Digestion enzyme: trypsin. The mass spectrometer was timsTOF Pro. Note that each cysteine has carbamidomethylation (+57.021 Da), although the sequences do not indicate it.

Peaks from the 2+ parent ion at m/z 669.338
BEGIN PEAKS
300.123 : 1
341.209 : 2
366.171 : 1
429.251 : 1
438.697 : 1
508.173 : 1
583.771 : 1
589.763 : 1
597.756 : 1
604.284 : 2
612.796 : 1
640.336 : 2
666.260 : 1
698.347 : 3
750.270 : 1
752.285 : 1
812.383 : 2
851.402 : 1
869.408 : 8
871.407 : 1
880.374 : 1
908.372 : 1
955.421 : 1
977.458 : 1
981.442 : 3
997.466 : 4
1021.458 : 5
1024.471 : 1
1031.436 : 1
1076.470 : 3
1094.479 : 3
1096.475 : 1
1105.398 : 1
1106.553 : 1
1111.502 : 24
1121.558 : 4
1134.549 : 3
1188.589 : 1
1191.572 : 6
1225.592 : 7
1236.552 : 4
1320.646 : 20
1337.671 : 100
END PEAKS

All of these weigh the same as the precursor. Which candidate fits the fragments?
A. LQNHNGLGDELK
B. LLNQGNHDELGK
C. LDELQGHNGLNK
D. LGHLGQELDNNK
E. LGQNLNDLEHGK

Answer: B

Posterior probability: 99%
Peaks accounted for: 604.28 = y11-17^2, 612.80 = y11^2, 640.34 = b6, 698.35 = y6, 812.38 = y7, 851.40 = y8-18, 869.41 = y8, 997.47 = y9, 1021.46 = b9, 1094.48 = y10-17, 1106.55 = a10, 1111.50 = y10, 1134.55 = b10, 1191.57 = b11, 1337.67 = precursor